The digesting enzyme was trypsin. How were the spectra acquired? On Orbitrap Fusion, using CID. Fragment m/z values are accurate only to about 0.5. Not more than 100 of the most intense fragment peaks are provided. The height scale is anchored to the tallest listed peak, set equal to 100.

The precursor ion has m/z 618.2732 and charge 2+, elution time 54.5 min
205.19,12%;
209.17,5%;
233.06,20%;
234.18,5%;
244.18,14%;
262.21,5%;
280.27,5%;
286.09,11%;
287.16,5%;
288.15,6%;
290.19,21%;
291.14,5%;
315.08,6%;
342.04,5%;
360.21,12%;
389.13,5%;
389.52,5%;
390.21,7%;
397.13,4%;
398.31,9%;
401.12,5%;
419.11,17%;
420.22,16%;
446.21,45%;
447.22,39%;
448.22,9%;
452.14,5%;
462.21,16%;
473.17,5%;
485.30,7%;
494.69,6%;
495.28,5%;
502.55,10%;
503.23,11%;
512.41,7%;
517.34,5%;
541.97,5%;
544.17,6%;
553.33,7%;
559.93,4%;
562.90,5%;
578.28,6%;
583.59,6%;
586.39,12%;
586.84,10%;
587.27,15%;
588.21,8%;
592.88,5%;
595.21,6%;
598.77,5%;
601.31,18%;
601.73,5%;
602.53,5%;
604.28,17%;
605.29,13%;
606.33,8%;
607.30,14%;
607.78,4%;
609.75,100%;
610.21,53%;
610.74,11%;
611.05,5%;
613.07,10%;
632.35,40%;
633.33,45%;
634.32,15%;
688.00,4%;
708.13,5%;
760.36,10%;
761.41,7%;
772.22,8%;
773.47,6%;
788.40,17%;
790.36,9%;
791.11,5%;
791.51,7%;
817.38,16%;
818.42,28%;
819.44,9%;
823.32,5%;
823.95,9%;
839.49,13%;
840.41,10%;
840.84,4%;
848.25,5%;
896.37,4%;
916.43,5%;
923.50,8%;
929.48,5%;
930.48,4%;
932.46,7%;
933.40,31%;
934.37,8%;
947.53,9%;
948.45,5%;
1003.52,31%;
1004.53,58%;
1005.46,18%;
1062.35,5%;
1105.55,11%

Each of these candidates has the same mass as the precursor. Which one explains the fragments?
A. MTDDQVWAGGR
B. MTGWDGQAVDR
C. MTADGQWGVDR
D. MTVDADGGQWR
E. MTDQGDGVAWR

MTADGQWGVDR, candidate C.

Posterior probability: 0.99
Ions assigned:
290.19	y2
389.13	y3
446.21	y4
632.35	y5
760.36	y6
817.38	y7
932.46	y8
1003.52	y9
233.06	b2
419.11	b4
604.28	b6
790.36	b7
286.09	b3-H2O
401.12	b4-H2O
587.27	b6-NH3
772.22	b7-H2O
929.48	b9-NH3
205.19	a2
609.75	precursor-H2O++
610.21	precursor-NH3++
588.21	b6-NH3 13C